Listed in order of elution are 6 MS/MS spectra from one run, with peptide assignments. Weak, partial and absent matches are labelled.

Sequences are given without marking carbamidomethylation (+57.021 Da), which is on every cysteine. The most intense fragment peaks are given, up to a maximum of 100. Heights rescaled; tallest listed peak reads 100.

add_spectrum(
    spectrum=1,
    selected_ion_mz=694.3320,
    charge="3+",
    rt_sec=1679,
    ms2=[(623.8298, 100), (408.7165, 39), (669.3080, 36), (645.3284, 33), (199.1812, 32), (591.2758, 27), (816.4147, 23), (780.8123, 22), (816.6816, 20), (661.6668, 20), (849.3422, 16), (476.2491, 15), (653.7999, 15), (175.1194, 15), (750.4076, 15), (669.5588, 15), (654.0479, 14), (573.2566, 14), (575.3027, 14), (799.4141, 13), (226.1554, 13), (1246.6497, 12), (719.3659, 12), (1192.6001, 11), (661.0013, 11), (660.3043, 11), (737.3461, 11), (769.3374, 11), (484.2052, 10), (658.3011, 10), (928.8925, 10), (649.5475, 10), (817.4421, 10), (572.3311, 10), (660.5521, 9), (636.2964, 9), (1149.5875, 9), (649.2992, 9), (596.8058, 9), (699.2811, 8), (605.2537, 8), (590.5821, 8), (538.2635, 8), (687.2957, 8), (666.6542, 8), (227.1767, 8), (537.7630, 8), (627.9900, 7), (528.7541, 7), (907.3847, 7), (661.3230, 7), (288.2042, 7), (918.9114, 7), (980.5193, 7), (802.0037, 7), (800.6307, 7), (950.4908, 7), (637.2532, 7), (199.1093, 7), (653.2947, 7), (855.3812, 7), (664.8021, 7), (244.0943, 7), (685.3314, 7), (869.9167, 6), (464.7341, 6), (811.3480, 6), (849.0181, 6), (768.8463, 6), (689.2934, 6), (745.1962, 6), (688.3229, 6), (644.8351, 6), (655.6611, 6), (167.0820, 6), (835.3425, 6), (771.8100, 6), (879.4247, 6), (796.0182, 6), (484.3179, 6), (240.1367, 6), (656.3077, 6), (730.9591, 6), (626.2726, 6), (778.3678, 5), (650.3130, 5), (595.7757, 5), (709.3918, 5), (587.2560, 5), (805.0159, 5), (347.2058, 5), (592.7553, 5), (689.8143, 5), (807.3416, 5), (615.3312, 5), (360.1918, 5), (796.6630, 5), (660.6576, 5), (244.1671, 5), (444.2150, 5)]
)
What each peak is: y1+ = 175.1194, b2+ = 199.1093, b5-H3PO4+ = 484.2052, int(PPSANA) = 538.2635, y4+ = 572.3311, y10++ = 575.3027, y11++ = 623.8298, p-H3PO4+++ = 661.6668, p-H2O+++ = 688.3229, y5+ = 709.3918, b8-H3PO4+ = 737.3461, y14++ = 750.4076, y10+ = 1149.5875, y11+ = 1246.6497
Shortlist:
- TPTDS[+79.9663]PGVPPSANAHHLFR	70%
- T[+79.9663]PTDSPGVPPSANAHHLFR	15%
- TPT[+79.9663]DSPGVPPSANAHHLFR	5%
The fragments leave the site open.

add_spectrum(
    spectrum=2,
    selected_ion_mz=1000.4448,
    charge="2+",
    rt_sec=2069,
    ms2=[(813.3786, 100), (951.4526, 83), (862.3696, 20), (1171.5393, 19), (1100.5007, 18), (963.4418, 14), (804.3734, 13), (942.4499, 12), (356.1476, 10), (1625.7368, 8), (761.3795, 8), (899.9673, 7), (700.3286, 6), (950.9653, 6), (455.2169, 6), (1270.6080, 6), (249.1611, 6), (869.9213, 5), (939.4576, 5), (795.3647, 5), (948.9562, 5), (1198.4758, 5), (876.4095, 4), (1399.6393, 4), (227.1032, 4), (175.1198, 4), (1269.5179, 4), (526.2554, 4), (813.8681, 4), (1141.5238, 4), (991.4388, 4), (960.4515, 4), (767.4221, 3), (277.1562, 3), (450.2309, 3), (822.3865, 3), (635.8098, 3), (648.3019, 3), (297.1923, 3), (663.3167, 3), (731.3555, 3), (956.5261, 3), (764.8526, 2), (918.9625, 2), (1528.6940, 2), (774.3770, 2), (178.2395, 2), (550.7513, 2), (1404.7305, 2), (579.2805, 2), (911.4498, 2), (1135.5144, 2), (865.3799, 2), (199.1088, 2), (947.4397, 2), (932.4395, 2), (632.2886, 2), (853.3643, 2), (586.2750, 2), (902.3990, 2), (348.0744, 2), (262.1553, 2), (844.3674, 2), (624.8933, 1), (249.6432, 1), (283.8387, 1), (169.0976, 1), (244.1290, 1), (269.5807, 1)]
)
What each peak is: y1+ = 175.1198, int(PE-CO) = 199.1088, int(PE) = 227.1032, a2+ = 249.1611, y2+ = 262.1553, b2+ = 277.1562, int(PEE) = 356.1476, y4+ = 450.2309, int(PEEV) = 455.2169, int(PEEVA) = 526.2554, y10-H3PO4++ = 550.7513, y5+ = 579.2805, y11-H3PO4++ = 586.2750, b5+ = 632.2886, y12-H3PO4++ = 635.8098, y6-H3PO4+ = 648.3019, int(PEEVAH) = 663.3167, y13-H3PO4++ = 700.3286, b6+ = 731.3555, y7-H3PO4+ = 761.3795, y14-H3PO4++ = 764.8526, y15-H3PO4++ = 813.3786, y15-H2O++ = 853.3643, y15++ = 862.3696, y16-H3PO4++ = 869.9213, y8-H3PO4+ = 876.4095, b8+ = 939.4576, p-H3PO4++ = 951.4526, y9-H3PO4+ = 963.4418, p-H2O++ = 991.4388, y10-H3PO4+ = 1100.5007, b10+ = 1141.5238, y11-H3PO4+ = 1171.5393, y10+ = 1198.4758, y11+ = 1269.5179, y12-H3PO4+ = 1270.6080, y13-H3PO4+ = 1399.6393, y14-H3PO4+ = 1528.6940, y15-H3PO4+ = 1625.7368
Shortlist:
- YLPEEVAHSDIS[+79.9663]ETSSR	98%
Source protein: Glutamate receptor ionotropic, NMDA 2A (Grin2a, P35436); Residues the ladder does not order: Y1-L2, P3-E5, S9-D10, I11-S12, T14-S15

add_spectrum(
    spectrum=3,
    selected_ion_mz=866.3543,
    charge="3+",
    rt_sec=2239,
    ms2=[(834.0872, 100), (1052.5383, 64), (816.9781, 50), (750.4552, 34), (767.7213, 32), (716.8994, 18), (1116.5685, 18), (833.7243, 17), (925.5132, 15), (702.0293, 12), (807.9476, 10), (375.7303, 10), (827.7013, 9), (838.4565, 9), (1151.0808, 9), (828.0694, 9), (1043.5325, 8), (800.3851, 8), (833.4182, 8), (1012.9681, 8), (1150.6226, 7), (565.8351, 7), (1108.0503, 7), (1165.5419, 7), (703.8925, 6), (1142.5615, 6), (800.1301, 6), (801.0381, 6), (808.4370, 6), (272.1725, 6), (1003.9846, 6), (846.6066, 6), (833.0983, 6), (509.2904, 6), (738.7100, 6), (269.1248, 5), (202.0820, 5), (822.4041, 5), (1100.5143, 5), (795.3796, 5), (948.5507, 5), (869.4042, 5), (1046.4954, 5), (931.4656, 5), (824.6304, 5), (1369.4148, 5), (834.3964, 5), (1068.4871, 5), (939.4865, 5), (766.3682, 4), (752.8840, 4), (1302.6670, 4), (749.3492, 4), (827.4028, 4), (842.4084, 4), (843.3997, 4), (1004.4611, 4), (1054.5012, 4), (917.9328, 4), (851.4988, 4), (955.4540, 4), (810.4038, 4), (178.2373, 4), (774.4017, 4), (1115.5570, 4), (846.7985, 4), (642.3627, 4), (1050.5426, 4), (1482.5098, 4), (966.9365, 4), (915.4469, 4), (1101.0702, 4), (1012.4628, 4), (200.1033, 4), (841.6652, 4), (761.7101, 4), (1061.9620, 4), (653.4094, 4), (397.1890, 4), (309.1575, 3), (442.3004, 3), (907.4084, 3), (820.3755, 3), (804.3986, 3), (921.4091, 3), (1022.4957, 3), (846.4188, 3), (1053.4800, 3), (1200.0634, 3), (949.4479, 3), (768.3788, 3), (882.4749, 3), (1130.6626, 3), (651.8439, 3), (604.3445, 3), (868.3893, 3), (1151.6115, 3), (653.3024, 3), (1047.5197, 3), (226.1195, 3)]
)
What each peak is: b2+ = 202.0820, y7++ = 375.7303, y4+ = 442.3004, y10-H3PO4++ = 509.2904, y11-H3PO4++ = 565.8351, y6+ = 653.4094, y7+ = 750.4552, y8+ = 851.4988, y9+ = 948.5507, y10+ = 1115.5570, y11-H3PO4+ = 1130.6626, b11+ = 1369.4148, b12+ = 1482.5098
Shortlist:
- SNS[+79.9663]QCDSHDEEIS[+79.9663]PTPPNPVVK	55%
- S[+79.9663]NSQCDSHDEEIS[+79.9663]PTPPNPVVK	20%
- SNSQCDS[+79.9663]HDEEIS[+79.9663]PTPPNPVVK	15%
The fragments leave the site open.
Source protein: cAMP-dependent protein kinase type I-beta regulatory subunit (Prkar1b, P12849)

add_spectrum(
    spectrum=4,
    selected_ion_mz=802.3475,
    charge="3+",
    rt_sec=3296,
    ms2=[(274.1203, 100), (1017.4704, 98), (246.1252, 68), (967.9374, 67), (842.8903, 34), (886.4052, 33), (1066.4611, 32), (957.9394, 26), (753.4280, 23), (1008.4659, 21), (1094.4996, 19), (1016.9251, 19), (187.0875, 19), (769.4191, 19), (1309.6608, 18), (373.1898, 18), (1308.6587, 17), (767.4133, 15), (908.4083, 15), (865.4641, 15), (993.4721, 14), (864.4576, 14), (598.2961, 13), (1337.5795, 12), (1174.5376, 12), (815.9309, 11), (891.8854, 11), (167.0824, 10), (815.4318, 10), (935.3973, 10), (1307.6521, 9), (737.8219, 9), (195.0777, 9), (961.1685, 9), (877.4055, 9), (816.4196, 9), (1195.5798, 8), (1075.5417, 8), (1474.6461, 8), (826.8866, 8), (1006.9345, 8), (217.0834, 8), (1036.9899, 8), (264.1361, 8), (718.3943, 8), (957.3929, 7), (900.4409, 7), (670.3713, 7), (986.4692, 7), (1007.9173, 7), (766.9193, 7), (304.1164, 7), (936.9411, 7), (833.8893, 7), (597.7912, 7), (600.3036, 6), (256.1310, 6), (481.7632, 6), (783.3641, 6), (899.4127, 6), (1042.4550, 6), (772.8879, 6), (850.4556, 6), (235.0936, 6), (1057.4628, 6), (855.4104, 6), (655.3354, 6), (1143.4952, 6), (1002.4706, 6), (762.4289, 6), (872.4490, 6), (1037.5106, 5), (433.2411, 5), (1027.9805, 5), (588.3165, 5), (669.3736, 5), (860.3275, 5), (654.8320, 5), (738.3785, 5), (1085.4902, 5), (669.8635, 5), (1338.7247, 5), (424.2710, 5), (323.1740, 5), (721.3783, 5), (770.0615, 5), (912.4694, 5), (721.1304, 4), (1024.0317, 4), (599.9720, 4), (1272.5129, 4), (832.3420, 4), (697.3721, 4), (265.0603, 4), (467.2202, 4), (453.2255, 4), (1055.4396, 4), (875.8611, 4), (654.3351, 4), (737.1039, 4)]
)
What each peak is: y2-H2O+ = 217.0834, y2+ = 235.0936, a2+ = 246.1252, b2+ = 274.1203, y3-H2O+ = 304.1164, b3+ = 373.1898, y14-H3PO4++ = 737.8219, b13++ = 772.8879, y16-H3PO4++ = 842.8903, y9-H3PO4+ = 860.3275, y17-H3PO4++ = 886.4052, y16++ = 891.8854, b16-H3PO4++ = 900.4409, y17++ = 935.3973, y18-H3PO4++ = 967.9374, b18-H3PO4++ = 993.4721, y18-H2O++ = 1007.9173, y18++ = 1016.9251, y19-H3PO4++ = 1017.4704, b19-H3PO4++ = 1036.9899, b18++ = 1042.4550, y19-H2O++ = 1057.4628, y19++ = 1066.4611, b20-H3PO4++ = 1094.4996, b20++ = 1143.4952, y13-H3PO4+ = 1337.5795, y14-H3PO4+ = 1474.6461
Shortlist:
- SWVYSPLHYSARPAS[+79.9663]DGESDT	80%
- SWVYSPLHYS[+79.9663]ARPASDGESDT	15%
The fragments leave the site open.
Source protein: Phosphatidylinositol 4-phosphate 5-kinase type-1 gamma (Pip5k1c, O70161)

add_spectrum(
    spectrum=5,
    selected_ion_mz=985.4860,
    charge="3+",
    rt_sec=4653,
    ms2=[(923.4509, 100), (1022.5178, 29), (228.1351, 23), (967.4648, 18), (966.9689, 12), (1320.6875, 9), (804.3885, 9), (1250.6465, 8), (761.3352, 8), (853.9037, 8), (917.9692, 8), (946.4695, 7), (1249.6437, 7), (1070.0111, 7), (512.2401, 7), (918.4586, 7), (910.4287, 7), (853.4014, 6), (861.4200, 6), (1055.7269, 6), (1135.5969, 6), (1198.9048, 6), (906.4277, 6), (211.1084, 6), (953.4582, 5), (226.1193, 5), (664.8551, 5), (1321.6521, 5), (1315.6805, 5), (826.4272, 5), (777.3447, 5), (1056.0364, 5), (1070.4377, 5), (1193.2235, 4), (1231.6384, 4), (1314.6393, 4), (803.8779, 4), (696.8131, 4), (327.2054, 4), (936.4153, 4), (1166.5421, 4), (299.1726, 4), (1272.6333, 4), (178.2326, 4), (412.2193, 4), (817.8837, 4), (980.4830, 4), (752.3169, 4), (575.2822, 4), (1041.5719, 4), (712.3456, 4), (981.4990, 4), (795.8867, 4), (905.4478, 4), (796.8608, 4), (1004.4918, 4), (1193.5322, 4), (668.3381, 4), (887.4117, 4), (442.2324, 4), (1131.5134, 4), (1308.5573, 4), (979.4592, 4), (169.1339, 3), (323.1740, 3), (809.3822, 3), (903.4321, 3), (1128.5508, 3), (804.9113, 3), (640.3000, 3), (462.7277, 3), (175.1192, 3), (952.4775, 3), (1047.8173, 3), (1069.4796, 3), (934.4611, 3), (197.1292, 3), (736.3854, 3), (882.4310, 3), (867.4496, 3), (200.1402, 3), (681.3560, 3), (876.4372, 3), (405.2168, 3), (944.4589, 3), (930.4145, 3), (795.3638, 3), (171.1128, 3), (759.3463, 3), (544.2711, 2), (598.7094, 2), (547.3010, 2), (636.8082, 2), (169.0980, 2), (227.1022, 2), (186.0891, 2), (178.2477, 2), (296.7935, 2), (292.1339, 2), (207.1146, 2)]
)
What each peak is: int(VP-CO) = 169.1339, int(IG) = 171.1128, int(AN) = 186.0891, int(VP) = 197.1292, a2+ = 200.1402, b2-NH3+ = 211.1084, b2+ = 228.1351, int(QY) = 292.1339, int(IAN) = 299.1726, b3+ = 327.2054, int(PSVQ) = 412.2193, b4+ = 442.2324, y4+ = 512.2401, int(PSVQY) = 575.2822, y5+ = 640.3000, b7-H2O+ = 681.3560, b13++ = 696.8131, b14-H3PO4++ = 712.3456, b14-H2O++ = 752.3169, b14++ = 761.3352, y7-NH3+ = 809.3822, b15++ = 817.8837, b16++ = 853.4014, b16++ iso1 = 853.9037, b17-H3PO4++ = 861.4200, y8-H2O+ = 905.4478, y8-NH3+ = 906.4277, b17++ = 910.4287, b18-H3PO4++ = 917.9692, y8+ = 923.4509, b18++ = 966.9689, b18++ iso1 = 967.4648, p-H2O+++ = 979.4592, b10-H3PO4+ = 981.4990, y9-H2O+ = 1004.4918, y9+ = 1022.5178, b20-H2O++ = 1056.0364, y20++ = 1128.5508, y10+ = 1135.5969, y11-H2O+ = 1231.6384, y11+ = 1249.6437, y11+ iso1 = 1250.6465, y24++ = 1314.6393, y12+ = 1320.6875
Shortlist:
- VQVDGSIGRS[+79.9663]PTDEIANLVPSVQYSDK	70%
- VQVDGS[+79.9663]IGRSPTDEIANLVPSVQYSDK	20%
- VQVDGSIGRSPT[+79.9663]DEIANLVPSVQYSDK	5%
The fragments leave the site open.
Source protein: Adenylate cyclase type 9 (Adcy9, P51830)

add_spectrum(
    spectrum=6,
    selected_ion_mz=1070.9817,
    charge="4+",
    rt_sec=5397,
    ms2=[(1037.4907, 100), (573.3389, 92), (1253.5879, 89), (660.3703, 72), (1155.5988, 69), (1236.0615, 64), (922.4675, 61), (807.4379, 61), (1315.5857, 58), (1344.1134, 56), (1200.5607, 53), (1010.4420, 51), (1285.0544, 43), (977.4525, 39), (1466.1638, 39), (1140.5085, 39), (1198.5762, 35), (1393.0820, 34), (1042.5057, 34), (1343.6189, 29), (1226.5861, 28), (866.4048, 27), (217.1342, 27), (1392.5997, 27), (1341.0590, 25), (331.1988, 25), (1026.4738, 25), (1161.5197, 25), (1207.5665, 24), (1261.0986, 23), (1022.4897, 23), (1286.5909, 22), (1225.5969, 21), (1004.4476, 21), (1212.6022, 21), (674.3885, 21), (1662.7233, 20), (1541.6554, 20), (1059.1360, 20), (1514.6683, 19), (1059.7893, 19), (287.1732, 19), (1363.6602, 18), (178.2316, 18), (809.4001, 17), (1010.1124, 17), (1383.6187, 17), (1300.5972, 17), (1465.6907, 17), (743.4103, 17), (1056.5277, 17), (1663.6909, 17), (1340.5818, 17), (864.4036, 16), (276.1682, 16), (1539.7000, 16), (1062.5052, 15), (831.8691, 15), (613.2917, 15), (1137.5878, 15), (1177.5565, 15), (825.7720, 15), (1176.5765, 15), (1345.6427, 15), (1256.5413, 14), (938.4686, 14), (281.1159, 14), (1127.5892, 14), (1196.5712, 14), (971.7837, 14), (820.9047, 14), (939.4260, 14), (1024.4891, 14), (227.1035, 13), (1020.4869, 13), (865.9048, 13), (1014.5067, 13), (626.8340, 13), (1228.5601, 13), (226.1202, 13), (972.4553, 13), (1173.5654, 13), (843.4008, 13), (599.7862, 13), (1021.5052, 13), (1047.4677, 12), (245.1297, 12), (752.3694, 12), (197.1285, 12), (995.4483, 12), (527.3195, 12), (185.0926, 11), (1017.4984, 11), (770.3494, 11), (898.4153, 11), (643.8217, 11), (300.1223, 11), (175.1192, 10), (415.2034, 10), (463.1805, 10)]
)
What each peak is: y1+ = 175.1192, int(PS) = 185.0926, int(PF-CO) = 217.1342, int(PF) = 245.1297, y2+ = 276.1682, y5++ = 287.1732, int(PSD) = 300.1223, y5+ = 573.3389, b12-H3PO4++ = 626.8340, y6+ = 660.3703, b6+ = 674.3885, b7-H3PO4+ = 743.4103, y7+ = 807.4379, y14++ = 831.8691, y8+ = 922.4675, y27+++ = 1010.1124, y27+++ iso1 = 1010.4420, y9+ = 1037.4907, b10+ = 1140.5085, y10+ = 1200.5607, a11+ = 1225.5969, b23++ = 1226.5861, y23-H3PO4++ = 1236.0615, b11+ = 1253.5879, y22++ = 1256.5413, b24-H3PO4++ = 1261.0986, y23++ = 1285.0544, y11+ = 1315.5857, y24-NH3++ = 1340.5818, y25-H3PO4++ = 1343.6189, y25-H3PO4++ iso1 = 1344.1134, y25++ = 1392.5997, y27++ = 1514.6683, y14+ = 1662.7233
Shortlist:
- VKEFGIS[+79.9663]PSDIPFSQGGGSRPDLS[+79.9663]PSYDYDDFSPSITR	90%
- VKEFGIS[+79.9663]PSDIPFSQGGGS[+79.9663]RPDLSPSYDYDDFSPSITR	5%
The fragments leave the site open.
Source protein: Isoform 1 of Kinesin-like protein KIF2A (Kif2a, P28740-1); Residues the ladder does not order: V1-I6, S7-D10, P12-F13, S14-Q15, G17-L23, P25-Y27, P34-I36

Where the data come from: The sample analysed here came from Mus musculus. Experimental condition: strain: C57; material: sensorimotor cortex homogenate; treatment: alpha-synuclein preformed fibrils; time: 3 months post-injection; extract: phosphopeptide enrichment (PolyMAC). Digested with trypsin. Fragment spectra were generated by HCD and measured on Orbitrap Fusion Lumos.